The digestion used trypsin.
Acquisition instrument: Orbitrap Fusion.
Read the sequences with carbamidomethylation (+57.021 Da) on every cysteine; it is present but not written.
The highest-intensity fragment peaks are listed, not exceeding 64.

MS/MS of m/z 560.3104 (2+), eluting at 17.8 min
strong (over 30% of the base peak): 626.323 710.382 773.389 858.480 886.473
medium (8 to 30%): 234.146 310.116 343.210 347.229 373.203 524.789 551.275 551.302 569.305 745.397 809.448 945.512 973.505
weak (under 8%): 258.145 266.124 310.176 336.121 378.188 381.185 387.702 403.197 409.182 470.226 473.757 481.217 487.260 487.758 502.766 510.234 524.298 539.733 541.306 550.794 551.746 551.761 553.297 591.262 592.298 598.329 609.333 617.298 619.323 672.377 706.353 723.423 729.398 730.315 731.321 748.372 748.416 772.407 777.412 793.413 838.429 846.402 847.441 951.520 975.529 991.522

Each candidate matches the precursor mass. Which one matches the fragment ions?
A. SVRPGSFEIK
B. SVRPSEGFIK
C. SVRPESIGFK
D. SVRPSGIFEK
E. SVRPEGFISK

SVRPEGFISK (E). Ion matches (b and y): 4 for A, 4 for B, 5 for C, 4 for D and 10 for E.

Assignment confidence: 0.99
Peak assignments:
* 234.146 = y2
* 347.229 = y3
* 777.412 = y7
* 343.210 = b3
* 569.305 = b5
* 626.323 = b6
* 773.389 = b7
* 886.473 = b8
* 973.505 = b9
* 487.260 = b9++
* 378.188 = b7-H2O++
* 541.306 = a5
* 598.329 = a6
* 745.397 = a7
* 858.480 = a8
* 945.512 = a9
* 551.302 = parent-H2O++
Probable co-eluting peptide: DGHVTGYLTR (2+, m/z 559.78): b3 310.116, b4 409.182, b5 510.234, y5 609.333, y6 710.382, b7 730.315, y7 809.448